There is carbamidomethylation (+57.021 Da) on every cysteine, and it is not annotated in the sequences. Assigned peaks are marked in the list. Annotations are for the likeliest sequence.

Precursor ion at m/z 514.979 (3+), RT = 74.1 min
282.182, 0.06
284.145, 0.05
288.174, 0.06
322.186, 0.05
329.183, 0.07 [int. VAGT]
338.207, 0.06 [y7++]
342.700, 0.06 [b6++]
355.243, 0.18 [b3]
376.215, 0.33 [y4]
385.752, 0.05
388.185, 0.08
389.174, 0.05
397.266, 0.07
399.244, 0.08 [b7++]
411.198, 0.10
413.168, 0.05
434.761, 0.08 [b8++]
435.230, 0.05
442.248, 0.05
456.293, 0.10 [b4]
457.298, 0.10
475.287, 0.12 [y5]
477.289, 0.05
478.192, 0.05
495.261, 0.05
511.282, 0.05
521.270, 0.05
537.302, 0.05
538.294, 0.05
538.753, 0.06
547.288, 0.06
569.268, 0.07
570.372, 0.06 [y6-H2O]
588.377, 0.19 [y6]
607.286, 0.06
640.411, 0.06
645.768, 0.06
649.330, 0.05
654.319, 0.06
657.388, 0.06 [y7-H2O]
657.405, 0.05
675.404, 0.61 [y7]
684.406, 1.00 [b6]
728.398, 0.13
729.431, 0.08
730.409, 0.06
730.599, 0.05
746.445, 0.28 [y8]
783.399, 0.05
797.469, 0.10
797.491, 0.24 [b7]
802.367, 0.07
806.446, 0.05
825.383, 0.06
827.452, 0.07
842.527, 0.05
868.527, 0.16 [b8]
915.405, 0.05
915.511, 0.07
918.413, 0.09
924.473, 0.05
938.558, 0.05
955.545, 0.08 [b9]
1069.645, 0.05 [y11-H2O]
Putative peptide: RVVTLDLASLVAGTK
Posterior probability: 99%
Bonds covered: 8 of 14; Precursor neutral mass: 1541.915 Da

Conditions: The sample was sourced from Flavobacterium johnsoniae. Recorded for this sample: medium: CYE medium. Protein cleavage by trypsin. Source instrument: timsTOF Pro.